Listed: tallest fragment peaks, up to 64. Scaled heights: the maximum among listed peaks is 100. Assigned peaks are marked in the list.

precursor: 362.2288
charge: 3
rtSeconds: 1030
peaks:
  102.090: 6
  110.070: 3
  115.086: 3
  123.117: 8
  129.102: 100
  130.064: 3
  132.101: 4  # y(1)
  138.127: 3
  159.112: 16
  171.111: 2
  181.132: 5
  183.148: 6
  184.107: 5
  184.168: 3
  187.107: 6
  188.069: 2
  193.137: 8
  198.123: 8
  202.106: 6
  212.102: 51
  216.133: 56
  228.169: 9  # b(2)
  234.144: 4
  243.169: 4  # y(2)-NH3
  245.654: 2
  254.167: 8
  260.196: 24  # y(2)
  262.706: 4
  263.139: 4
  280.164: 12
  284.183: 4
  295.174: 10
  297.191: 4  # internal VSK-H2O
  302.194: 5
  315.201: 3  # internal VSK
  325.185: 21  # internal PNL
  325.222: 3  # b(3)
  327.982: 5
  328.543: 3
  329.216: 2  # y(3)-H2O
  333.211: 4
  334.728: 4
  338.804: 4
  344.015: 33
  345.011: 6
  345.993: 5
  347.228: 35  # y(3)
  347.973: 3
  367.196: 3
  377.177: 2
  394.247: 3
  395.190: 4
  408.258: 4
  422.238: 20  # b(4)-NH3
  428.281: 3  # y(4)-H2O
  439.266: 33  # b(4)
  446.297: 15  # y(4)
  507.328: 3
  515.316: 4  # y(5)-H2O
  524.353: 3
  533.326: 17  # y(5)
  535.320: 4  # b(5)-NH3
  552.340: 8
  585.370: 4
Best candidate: KVPNLSVSKL
Match probability: 0.99
Chemical formula: C49H89N13O14 | Monoisotopic mass: 1083.6652 Da | Error: -0.6 ppm | Backbone bonds with an ion: 8 of 9 | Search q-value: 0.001

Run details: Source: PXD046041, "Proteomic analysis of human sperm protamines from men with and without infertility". In terms of species, the sample is from Homo sapiens. The sample: material: sperm; extract: acid-extracted protamines, gel bands of protamine 1 and 2. The digestion used chymotrypsin. Acquisition instrument: Orbitrap Fusion Lumos.